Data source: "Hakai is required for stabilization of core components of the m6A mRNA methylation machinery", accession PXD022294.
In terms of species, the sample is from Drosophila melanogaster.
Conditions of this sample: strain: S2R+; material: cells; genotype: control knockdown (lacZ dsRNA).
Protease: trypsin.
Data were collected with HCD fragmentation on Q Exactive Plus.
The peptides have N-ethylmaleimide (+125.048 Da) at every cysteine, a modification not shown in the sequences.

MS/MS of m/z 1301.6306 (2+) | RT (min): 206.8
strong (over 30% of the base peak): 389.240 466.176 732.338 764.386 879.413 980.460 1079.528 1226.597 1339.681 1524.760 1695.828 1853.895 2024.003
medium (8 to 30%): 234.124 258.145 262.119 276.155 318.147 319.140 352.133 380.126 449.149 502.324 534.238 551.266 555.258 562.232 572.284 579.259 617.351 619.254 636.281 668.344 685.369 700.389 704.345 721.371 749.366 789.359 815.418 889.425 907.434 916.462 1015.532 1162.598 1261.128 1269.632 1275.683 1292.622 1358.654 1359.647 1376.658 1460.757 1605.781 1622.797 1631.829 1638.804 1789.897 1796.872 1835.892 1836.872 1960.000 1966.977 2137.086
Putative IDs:
* NFGM[Oxidation]LGLGTGNGQIFVTDM[Oxidation]DLIEK	firm
Calculated monoisotopic mass: 2601.2455 Da
Mass error: +0.4 ppm
Matched intensity: 95%
Cleavages seen: 20 of 23
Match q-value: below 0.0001
Protein's organism: Drosophila melanogaster
Stretches of unproven order: N1-F2, G12-Q13, E23-K24
Peak assignments: 234.124 [a2]; 258.145 [y2-H2O]; 262.119 [b2]; 276.155 [y2]; 318.147 [int(GM[Oxidation]L)]; 319.140 [b3]; 352.133 [int(FGM[Oxidation])]; 389.240 [y3]; 449.149 [b4-NH3]; 466.176 [b4]; 502.324 [y4]; 551.266 [a5]; 562.232 [b5-NH3]; 572.284 [b6-CH4SO]; 579.259 [b5]; 617.351 [y5]; 619.254 [b6-NH3]; 636.281 [b6]; 685.369 [b7-CH4SO]; 700.389 [y6-CH4SO]; 721.371 [a7]; 732.338 [b7-NH3]; 749.366 [b7]; 764.386 [y6]; 789.359 [b8-NH3]; 815.418 [y7-CH4SO]; 879.413 [y7]; 889.425 [b9-H2O]; 907.434 [b9]; 916.462 [y8-CH4SO]; 980.460 [y8]; 1015.532 [y9-CH4SO]; 1079.528 [y9]; 1162.598 [y10-CH4SO]; 1226.597 [y10]; 1269.632 [prec-CH4SO++]; 1275.683 [y11-CH4SO]; 1292.622 [prec-H2O++]; 1339.681 [y11]; 1358.654 [b14-H2O]; 1359.647 [b14-NH3]; 1376.658 [b14]; 1460.757 [y13-CH4SO]; 1524.760 [y13]; 1605.781 [b16-NH3]; 1622.797 [b16]; 1631.829 [y15-CH4SO]; 1638.804 [y14]; 1695.828 [y15]; 1789.897 [y17-CH4SO]; 1796.872 [y16]; 1835.892 [y17-H2O]; 1836.872 [y17-NH3]; 1853.895 [y17]; 1960.000 [y19-CH4SO]; 1966.977 [y18]; 2024.003 [y19]; 2137.086 [y20]